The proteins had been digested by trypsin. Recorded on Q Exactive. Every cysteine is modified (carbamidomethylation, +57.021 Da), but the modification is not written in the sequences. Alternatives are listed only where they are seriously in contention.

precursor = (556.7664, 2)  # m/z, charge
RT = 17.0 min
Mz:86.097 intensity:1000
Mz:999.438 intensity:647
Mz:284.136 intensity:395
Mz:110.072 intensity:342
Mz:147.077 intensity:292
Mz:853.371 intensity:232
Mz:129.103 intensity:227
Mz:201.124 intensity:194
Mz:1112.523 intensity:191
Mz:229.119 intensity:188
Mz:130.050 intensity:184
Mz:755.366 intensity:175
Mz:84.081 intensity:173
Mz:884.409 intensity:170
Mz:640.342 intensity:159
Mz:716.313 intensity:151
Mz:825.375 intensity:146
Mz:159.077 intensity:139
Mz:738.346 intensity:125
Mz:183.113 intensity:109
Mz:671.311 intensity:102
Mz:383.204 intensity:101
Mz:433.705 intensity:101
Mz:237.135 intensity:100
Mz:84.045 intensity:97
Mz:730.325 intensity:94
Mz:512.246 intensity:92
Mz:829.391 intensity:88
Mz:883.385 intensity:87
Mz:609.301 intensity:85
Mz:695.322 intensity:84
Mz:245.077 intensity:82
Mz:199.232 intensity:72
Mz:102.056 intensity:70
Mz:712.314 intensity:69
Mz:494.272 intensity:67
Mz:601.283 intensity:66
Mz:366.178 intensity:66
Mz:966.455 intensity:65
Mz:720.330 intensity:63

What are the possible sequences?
{"IDEDKEVHQ": 0.99}

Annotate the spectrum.
84.045 is imm E-H2O; 84.081 is imm K-NH3; 86.097 is imm L/I; 102.056 is imm E; 110.072 is imm H; 130.050 is y1-NH3; 147.077 is y1; 201.124 is a2; 229.119 is b2; 237.135 is VH internal; 245.077 is DE internal; 284.136 is y2; 366.178 is y3-NH3; 383.204 is y3; 433.705 is y7-H2O²⁺; 494.272 is KEVH internal; 512.246 is y4; 601.283 is b5; 640.342 is y5; 712.314 is b6-H2O; 730.325 is b6; 738.346 is y6-NH3; 755.366 is y6; 829.391 is b7; 884.409 is y7; 966.455 is b8; 999.438 is y8; 1112.523 is precursor

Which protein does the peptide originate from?
Response regulator (FUT82_13040, A0A0B7GU24, Treponema phagedenis), residues 227 to 235.

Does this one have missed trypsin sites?
1, after K5.